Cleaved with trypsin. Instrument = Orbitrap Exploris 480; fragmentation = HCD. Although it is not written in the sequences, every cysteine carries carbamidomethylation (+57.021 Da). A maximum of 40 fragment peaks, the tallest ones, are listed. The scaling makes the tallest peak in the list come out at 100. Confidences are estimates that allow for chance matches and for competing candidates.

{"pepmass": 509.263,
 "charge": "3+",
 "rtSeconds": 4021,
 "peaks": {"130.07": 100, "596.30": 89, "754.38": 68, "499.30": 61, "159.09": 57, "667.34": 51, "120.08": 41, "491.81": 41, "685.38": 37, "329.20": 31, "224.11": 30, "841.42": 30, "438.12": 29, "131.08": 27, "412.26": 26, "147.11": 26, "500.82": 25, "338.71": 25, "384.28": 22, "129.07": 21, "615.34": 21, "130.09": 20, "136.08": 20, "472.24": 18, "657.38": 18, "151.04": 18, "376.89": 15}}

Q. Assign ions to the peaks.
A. 147.11 is y1 +K, 596.30 is y6, 667.34 is y7 +A, 754.38 is y8 +S, 412.26 is b4, 499.30 is b5 +S, 685.38 is b6 +W, 130.09 is y1-NH3, 657.38 is a6, 129.07 is internal AG, 120.08 is F immonium, 159.09 is W immonium

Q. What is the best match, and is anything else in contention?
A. GRVVSWSSAGTSGFK, probability 99%